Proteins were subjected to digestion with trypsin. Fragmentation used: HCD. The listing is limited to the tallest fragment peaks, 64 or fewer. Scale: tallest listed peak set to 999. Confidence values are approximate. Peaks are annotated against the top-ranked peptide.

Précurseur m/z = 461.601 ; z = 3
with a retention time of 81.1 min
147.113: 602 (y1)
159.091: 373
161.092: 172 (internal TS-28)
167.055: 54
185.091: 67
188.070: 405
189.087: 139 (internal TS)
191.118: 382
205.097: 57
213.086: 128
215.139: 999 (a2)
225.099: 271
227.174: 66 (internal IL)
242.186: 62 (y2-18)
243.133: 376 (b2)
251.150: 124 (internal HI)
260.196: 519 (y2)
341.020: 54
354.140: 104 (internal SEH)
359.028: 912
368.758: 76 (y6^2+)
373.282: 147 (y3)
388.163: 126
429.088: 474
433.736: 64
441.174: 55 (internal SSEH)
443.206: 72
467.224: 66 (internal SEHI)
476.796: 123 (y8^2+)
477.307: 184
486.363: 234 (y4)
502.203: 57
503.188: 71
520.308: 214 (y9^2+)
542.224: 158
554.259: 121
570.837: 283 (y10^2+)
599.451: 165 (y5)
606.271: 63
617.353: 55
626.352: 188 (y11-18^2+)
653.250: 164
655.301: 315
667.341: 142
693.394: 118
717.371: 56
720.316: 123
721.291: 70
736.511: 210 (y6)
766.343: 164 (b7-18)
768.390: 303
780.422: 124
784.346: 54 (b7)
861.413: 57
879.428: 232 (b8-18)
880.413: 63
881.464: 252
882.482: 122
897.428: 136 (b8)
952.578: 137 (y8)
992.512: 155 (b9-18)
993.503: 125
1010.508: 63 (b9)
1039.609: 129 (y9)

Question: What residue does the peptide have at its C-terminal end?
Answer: Lysine [K].

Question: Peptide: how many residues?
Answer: 12 residues in total.

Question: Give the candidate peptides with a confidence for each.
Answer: LETSSEHILILK
Reliability: 0.99

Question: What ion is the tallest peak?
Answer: The peak at m/z 215.139 is the ion a2, which here means the first 2 residues (LE), charge 1+, minus CO.